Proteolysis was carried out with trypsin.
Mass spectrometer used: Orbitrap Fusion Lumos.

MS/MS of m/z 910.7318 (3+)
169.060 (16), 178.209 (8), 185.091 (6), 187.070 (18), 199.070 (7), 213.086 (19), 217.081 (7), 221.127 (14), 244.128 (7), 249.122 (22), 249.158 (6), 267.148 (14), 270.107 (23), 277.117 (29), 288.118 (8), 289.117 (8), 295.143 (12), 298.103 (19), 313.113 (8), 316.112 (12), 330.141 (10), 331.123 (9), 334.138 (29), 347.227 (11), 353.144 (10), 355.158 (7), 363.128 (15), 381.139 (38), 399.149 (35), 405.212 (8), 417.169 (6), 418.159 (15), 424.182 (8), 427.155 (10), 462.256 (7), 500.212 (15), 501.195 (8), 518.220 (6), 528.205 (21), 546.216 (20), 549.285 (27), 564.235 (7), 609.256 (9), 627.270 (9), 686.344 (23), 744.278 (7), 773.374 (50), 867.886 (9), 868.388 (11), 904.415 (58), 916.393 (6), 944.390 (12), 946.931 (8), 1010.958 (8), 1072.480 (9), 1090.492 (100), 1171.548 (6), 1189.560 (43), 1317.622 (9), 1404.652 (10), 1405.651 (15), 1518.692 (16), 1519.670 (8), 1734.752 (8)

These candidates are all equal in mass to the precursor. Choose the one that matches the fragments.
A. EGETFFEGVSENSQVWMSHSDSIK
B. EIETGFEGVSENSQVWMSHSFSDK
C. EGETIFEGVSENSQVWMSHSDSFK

A: EGETFFEGVSENSQVWMSHSDSIK.

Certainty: confident
Marked peaks: 1090.492 (y9); 904.415 (y8); 773.374 (y7); 1189.560 (y10); 399.149 (b4-H2O); 334.138 (internal FEG); 277.117 (internal FE); 549.285 (y5); 686.344 (y6); 249.122 (internal TF); 546.216 (b5-H2O); 298.103 (b3-H2O); 187.070 (b2); 1518.692 (y13); 169.060 (b2-H2O); 1405.651 (y12 isotope); 221.127 (internal TF-CO); 267.148 (internal FF-CO); 295.143 (internal FF); 316.112 (b3); 868.388 (y15++ isotope); 347.227 (y3); 330.141 (internal NSQ); 1404.652 (y12); 427.155 (internal SHSD); 1072.480 (y9-H2O); 867.886 (y15++); 1317.622 (y11); 331.123 (internal SEN); 313.113 (internal SEN-H2O); 424.182 (internal FFE); 1734.752 (y15); 288.118 (a3); 244.128 (internal GVS); 217.081 (internal SE); 199.070 (internal SE-H2O); 462.256 (y4); 1171.548 (y10-H2O)